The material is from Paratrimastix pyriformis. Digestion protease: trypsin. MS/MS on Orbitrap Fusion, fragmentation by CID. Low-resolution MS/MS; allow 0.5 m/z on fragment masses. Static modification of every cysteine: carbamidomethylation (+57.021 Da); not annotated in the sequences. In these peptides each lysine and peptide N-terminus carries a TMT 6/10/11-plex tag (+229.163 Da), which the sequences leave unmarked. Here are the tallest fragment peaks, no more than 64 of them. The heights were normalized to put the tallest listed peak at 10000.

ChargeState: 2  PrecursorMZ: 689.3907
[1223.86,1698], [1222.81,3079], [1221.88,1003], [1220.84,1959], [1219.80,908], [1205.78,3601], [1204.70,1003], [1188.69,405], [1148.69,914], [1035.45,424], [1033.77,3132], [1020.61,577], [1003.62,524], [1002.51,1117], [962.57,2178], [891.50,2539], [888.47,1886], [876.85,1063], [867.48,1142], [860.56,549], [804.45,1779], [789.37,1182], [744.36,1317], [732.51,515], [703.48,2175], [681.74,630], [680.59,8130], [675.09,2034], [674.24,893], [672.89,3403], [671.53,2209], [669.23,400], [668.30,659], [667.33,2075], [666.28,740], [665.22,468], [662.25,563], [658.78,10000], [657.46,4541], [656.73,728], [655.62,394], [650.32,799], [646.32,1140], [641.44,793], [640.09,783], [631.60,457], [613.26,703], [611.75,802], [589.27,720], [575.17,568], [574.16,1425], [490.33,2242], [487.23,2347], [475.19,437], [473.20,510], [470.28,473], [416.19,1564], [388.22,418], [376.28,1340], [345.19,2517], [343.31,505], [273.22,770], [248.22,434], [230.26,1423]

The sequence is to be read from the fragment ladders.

Charge 2+ and m/z 689.3907 put the neutral mass of the precursor at 1376.767 Da.

y series | from C-terminus | start H2O + H+ (19.018):
y1 376.28: +357.26 = K(+229.16)
y2 490.33: +114.05 = N
y3 589.27: +98.94 = V
y4 646.32: +57.05 = G
y5 703.48: +57.16 = G
y6 804.45: +100.97 = T
y7 891.50: +87.05 = S
y8 962.57: +71.07 = A
y9 1033.77: +71.20 = A
What remains between the final y ion and the whole peptide (MH+)? 344.00 = D with the terminal +229.16

b series, N-terminal residue first, counted from a proton (1.007):
b1 345.19: +344.18 = D with the terminal +229.16
b2 416.19: +71.00 = A
b3 487.23: +71.04 = A
b4 574.16: +86.93 = S
b6 732.51: +158.35 = tentatively A + S, or G + T, order unknown
b7 789.37: +56.86 = G
b8 888.47: +99.10 = V
b9 1002.51: +114.04 = N
Between the last b ion and the whole peptide (MH+ - H2O): 357.25 = K(+229.16)

DAASTGGVNK is the matched peptide, and its calculated mass is 1376.767 Da.

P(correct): 99%
Annotated peaks: b1 345.19; y1 376.28; a2 388.22; b2 416.19; b3-NH3 470.28; b3 487.23; y2 490.33; b4 574.16; b4 isotope 575.17; y3 589.27; y4 646.32; parent-H2O++ 680.59; y5 703.48; b6 732.51; b7 789.37; y6 804.45; a8 860.56; b8 888.47; y7 891.50; y8 962.57; b9 1002.51; b9 isotope 1003.62; y9 1033.77